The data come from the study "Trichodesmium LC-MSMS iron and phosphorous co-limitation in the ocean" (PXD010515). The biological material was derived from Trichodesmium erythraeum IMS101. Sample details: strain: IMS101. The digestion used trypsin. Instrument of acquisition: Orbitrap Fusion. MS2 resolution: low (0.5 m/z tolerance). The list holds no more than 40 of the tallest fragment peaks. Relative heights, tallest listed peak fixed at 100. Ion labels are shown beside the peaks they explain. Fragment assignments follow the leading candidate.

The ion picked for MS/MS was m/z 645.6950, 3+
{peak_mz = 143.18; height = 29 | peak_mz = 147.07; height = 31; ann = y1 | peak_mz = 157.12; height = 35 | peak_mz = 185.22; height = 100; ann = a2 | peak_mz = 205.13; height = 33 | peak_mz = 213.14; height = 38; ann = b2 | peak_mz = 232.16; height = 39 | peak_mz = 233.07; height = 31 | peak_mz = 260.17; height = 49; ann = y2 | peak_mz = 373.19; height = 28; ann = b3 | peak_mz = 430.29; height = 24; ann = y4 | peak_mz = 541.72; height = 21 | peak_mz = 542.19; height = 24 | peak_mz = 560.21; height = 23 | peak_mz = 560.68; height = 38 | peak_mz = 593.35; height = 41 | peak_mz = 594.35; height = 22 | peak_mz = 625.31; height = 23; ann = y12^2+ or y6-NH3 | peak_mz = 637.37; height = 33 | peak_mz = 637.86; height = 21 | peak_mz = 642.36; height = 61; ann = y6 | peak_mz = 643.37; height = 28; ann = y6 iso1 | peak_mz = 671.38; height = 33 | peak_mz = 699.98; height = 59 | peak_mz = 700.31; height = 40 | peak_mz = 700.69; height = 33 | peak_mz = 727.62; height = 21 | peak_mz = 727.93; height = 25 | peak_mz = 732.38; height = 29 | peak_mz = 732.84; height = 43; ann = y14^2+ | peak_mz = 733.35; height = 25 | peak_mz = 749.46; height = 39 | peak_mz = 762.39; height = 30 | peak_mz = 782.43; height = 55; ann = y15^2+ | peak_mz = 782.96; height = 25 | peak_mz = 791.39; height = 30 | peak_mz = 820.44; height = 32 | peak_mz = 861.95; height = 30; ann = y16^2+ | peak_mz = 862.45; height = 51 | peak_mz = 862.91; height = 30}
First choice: IVC[Carbamidomethyl]VLTGHGLKDPDVAIK (good)
PTMs: carbamidomethylation on C3
Chemical formula: C86H147N23O25S
Calculated monoisotopic mass: 1934.0659 Da
Bonds covered: 7 of 17
Protein match: Threonine synthase (Tery_0140, Q11A39)
Residues: 330-347
Organism: Trichodesmium erythraeum
Measured neutral mass: 1934.063 Da